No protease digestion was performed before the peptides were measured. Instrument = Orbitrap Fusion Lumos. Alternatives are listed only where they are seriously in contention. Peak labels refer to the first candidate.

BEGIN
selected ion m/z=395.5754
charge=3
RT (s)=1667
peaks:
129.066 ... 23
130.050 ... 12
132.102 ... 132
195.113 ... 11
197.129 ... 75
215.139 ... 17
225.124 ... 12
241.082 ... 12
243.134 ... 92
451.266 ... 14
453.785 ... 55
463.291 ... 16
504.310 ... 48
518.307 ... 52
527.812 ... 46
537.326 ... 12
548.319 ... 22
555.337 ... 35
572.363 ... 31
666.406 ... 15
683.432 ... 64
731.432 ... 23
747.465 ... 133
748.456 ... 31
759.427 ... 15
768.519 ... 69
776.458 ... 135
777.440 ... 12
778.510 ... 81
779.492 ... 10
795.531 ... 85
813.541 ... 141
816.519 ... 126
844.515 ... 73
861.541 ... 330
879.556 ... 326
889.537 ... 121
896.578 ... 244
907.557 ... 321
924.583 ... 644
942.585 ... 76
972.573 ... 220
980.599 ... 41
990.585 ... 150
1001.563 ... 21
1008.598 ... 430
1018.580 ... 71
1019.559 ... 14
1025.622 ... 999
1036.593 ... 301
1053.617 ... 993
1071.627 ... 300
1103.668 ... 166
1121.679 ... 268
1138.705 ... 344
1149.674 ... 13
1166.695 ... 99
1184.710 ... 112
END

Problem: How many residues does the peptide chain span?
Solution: Length: 9 residues.

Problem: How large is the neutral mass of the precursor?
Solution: 1183.704 Da, from (m/z − 1.00728) × 3.

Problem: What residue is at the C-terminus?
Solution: It is leucine or isoleucine (L/I).

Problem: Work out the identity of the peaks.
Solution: [(132.102, "y1+"), (942.585, "y7+"), (243.134, "b2+"), (555.337, "b4+"), (683.432, "b5+"), (924.583, "b7+"), (1053.617, "b8+"), (225.124, "b2-H2O+"), (537.326, "b4-H2O+"), (666.406, "b5-NH3+"), (778.510, "b6-H2O+"), (779.492, "b6-NH3+"), (453.785, "b7-H2O++"), (1036.593, "b8-NH3+"), (518.307, "b8-H2O++"), (215.139, "a2+"), (896.578, "a7+"), (1025.622, "a8+"), (1184.710, "prec+")]

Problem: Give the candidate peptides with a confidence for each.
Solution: ELRRKIQEL
Probability correct: 99%

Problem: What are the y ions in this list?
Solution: y1 and y7.